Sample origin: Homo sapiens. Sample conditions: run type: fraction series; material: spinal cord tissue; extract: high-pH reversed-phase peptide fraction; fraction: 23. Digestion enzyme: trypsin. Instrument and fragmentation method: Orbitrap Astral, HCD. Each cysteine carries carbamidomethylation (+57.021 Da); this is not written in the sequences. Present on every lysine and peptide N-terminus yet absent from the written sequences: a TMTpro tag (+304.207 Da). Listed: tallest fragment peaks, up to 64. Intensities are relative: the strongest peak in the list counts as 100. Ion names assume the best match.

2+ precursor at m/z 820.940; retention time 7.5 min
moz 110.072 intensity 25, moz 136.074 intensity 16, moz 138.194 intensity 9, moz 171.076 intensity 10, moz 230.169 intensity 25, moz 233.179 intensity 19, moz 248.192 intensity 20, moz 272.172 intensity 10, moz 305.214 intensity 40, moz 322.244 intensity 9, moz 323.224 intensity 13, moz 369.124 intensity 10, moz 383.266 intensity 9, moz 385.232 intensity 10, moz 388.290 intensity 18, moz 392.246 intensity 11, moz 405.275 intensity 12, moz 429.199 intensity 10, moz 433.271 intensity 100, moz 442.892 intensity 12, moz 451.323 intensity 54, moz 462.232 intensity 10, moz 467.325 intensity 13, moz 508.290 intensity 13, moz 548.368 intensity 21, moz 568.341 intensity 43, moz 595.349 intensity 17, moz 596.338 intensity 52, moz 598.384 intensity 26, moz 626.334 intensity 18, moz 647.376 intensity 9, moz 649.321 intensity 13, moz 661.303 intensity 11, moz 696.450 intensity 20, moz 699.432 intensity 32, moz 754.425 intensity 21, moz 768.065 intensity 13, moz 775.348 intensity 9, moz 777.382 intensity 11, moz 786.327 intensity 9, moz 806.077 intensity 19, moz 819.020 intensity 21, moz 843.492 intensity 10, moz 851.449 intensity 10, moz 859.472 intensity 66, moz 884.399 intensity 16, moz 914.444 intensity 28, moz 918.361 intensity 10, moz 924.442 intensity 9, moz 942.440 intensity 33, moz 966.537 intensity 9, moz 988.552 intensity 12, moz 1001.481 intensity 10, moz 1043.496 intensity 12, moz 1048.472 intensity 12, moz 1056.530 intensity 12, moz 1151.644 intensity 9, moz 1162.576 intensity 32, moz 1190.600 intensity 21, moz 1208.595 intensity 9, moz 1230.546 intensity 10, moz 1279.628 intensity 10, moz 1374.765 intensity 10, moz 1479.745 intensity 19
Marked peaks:
136.074  imm(Y)
305.214  intact tag
405.275  a_1
433.271  b_1
451.323  y_1
568.341  a_2
596.338  b_2
598.384  y_2
699.432  y_3
754.425  a_3
859.472  y_4
914.444  a_4
924.442  b_4-18
942.440  b_4
1043.496  b_5
1190.600  y_6-18
1208.595  y_6
Hits:
#1 QYWCTFK: 99%
PTMs: only the fixed ones
Elemental formula: C65[13C]14H115N13[15N]4O18S
Share of listed intensity explained: 47%
Bonds covered: 6 of 6
Protein: Fermitin family homolog 2 (FERMT2, Q96AC1)
Position in protein: 394-400
Protein's organism: Homo sapiens
Neutral mass: 1639.865 Da
Stretches of unproven order: none